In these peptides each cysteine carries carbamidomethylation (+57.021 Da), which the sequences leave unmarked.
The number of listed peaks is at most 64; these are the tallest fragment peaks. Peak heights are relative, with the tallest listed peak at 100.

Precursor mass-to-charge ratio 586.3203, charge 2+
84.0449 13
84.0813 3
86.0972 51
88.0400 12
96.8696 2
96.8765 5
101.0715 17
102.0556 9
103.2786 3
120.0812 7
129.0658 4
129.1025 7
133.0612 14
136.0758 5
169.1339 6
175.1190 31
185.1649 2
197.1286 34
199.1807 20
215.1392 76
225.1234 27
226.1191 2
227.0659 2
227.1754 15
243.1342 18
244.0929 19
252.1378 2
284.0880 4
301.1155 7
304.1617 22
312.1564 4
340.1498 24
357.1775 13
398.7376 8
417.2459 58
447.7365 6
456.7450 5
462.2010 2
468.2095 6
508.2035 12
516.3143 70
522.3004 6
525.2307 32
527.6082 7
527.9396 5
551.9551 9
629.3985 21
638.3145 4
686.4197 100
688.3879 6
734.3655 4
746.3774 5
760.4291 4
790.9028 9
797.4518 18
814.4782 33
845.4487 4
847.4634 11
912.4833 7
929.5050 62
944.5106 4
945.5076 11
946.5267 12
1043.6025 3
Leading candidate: ELDQGLVLER
Confidence: very high
Mods: none
Formula: C50H86N14O18
Matched intensity: 74%
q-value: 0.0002
Neutral mass: 1170.626 Da
Order not fixed by the main ion series: E1-L2
Assigned peaks:
* 84.0449 = imm. E-H2O
* 86.0972 = imm. L/I
* 88.0400 = imm. D
* 101.0715 = imm. Q
* 102.0556 = a1
* 175.1190 = y1
* 215.1392 = a2
* 225.1234 = b2-H2O
* 243.1342 = b2
* 244.0929 = int(DQ)
* 301.1155 = int(DQG)
* 304.1617 = y2
* 340.1498 = b3-H2O
* 357.1775 = int(LDQ)
* 398.7376 = y7-H2O^2
* 417.2459 = y3
* 456.7450 = y8-NH3^2
* 468.2095 = b4-H2O
* 516.3143 = y4
* 525.2307 = b5-H2O
* 629.3985 = y5
* 638.3145 = b6-H2O
* 686.4197 = y6
* 797.4518 = y7-NH3
* 814.4782 = y7
* 912.4833 = y8-NH3
* 929.5050 = y8

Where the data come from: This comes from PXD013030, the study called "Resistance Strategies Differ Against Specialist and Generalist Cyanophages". Sample details: organism: Synechococcus; treatment: cyanophage infection. The protease here was trypsin. Data were collected with HCD fragmentation on Q Exactive.